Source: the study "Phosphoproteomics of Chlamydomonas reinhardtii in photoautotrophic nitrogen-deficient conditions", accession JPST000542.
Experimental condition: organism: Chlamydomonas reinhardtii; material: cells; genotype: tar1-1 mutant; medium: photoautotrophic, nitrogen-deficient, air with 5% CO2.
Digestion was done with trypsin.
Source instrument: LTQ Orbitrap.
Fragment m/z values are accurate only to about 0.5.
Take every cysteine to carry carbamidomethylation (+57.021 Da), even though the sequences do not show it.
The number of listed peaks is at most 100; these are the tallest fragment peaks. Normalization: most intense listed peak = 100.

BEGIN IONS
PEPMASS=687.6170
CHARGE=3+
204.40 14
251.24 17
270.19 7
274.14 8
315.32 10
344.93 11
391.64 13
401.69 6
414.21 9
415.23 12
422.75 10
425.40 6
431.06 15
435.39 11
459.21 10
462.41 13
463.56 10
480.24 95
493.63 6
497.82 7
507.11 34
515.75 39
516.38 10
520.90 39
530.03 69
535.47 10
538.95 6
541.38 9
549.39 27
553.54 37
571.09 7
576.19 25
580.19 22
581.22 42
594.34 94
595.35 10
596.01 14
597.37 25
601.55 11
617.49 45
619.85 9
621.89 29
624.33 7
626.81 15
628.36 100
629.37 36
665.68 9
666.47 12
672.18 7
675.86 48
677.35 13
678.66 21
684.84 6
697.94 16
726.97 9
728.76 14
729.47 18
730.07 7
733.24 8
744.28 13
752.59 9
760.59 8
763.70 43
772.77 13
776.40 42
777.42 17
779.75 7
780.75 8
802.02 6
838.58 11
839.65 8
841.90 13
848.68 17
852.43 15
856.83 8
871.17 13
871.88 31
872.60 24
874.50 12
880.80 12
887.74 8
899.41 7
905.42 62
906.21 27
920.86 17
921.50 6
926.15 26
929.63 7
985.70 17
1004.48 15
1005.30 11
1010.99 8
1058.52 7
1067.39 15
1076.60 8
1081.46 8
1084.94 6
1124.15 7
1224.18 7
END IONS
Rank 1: (+42.01)-AHAHHTM(+15.99)DVESLS(+79.97)SSEGK
Match confidence: 0.55
Competing matches: (+42.01)-AHAHHTM(+15.99)DVES(+79.97)LSSSEGK (0.40)
Neutral mass: 2059.829 Da
Fragment assignments for the first candidate:
251.24  b2+
422.75  b7++
459.21  b4+
480.24  b8++
507.11  y5+
520.90  b9-H2O++
530.03  b9++
576.19  y6-H3PO4+
594.34  b10++
728.76  b13-H3PO4++
733.24  y13++
776.40  y8-H3PO4+
777.42  y8-H3PO4+ isotope
802.02  y14++
856.83  y16-H3PO4++
874.50  y8+
929.63  b16++
1004.48  y10-H3PO4+
1005.30  y10-H3PO4+ isotope
1058.52  b9+